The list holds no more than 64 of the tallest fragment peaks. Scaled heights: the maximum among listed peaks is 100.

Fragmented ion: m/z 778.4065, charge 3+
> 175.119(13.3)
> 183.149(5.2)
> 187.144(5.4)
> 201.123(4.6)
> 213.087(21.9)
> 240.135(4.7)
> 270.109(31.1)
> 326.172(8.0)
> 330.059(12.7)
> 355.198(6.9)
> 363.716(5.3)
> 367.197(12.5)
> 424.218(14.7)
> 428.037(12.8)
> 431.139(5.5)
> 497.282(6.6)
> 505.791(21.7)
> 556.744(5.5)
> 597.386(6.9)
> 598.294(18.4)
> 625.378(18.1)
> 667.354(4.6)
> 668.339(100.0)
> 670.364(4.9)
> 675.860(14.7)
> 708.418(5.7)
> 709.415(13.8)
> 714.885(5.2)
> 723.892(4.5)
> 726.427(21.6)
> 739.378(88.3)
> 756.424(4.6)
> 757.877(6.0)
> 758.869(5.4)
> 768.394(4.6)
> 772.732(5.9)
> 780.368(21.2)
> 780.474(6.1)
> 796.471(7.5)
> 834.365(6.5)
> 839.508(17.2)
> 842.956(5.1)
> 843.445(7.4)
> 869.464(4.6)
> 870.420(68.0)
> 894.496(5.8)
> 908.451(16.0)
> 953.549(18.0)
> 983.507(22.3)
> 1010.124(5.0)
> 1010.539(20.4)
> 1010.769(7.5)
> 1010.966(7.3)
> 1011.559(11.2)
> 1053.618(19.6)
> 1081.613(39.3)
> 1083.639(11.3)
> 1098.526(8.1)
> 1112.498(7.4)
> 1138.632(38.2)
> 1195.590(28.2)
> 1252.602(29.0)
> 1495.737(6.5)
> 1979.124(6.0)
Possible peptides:
- LRAGQVTLNGAGPDLMAPFGGYK - secure, 99%
Mods: none
Chemical formula: C104H165N29O30S
Calculated monoisotopic mass: 2332.1998 Da
Error: -0.9 ppm
Intensity explained: 72%
Backbone bonds with an ion: 14 of 22
Taxon: Caulobacter vibrioides
Fragment ions: 201.12 -> int(VT), 213.09 -> int(PD), 270.11 -> int(GPD), 326.17 -> int(PDL), 355.20 -> b7-NH3++, 363.72 -> b7++, 367.20 -> y3, 424.22 -> y4, 497.28 -> b10-NH3++, 505.79 -> b10++, 597.39 -> a6, 598.29 -> y11++, 625.38 -> b6, 667.35 -> b14-NH3++, 668.34 -> y6, 675.86 -> b14++, 708.42 -> b7-H2O, 723.89 -> b15-NH3++, 726.43 -> b7, 739.38 -> y7, 772.73 -> precursor-NH3+++, 839.51 -> b8, 870.42 -> y8, 953.55 -> b9, 983.51 -> y9, 1053.62 -> a11, 1081.61 -> b11, 1098.53 -> y10, 1138.63 -> b12, 1195.59 -> y11, 1252.60 -> y12

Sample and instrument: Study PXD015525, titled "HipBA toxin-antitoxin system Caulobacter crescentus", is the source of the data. The analysed material came from Caulobacter vibrioides NA1000. The sample: strain: NA1000; material: cells; genotype: wild type; time: exponential phase; medium: PYE; extract: SCX fraction, IMAC phosphopeptide enrichment. Cleaved with trypsin. The fragmentation method was HCD, and the measurements were made on Q Exactive.